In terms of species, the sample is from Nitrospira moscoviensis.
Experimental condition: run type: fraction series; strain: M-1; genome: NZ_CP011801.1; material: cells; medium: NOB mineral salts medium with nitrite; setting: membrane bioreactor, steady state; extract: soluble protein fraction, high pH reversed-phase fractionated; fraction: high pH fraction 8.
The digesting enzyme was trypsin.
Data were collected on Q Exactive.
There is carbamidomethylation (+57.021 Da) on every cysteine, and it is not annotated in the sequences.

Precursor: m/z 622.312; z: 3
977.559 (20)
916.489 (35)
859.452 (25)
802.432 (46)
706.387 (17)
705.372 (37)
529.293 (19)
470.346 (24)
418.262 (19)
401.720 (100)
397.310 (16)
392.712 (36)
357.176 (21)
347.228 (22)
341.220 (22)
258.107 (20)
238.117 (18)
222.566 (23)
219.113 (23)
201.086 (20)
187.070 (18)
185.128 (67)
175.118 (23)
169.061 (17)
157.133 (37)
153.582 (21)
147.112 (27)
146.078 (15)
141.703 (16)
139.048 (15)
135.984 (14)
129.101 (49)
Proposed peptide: LAEGVFASSSGGPGTEATVK (90%)
Modifications: none
Elemental formula: C80H129N21O30
Theoretical neutral mass: 1863.9214 Da
Organism: Nitrospira moscoviensis
Observed mass: 1863.914 Da
Fragment ions:
977.559 (20) [none]
916.489 (35) [y10]
859.452 (25) [y9]
802.432 (46) [y8]
706.387 (17) [none]
705.372 (37) [y7]
529.293 (19) [y5-H2O]
470.346 (24) [none]
418.262 (19) [y4]
401.720 (100) [y8^2+]
397.310 (16) [none]
392.712 (36) [y8-H2O^2+]
357.176 (21) [internal-AEGV]
347.228 (22) [y3]
341.220 (22) [none]
258.107 (20) [internal-AEG]
238.117 (18) [none]
222.566 (23) [none]
219.113 (23) [internal-FA]
201.086 (20) [internal-AE]
187.070 (18) [internal-EG]
185.128 (67) [b2]
175.118 (23) [none]
169.061 (17) [internal-EG-H2O]
157.133 (37) [a2]
153.582 (21) [none]
147.112 (27) [y1]
146.078 (15) [none]
141.703 (16) [none]
139.048 (15) [none]
135.984 (14) [none]
129.101 (49) [y1-H2O]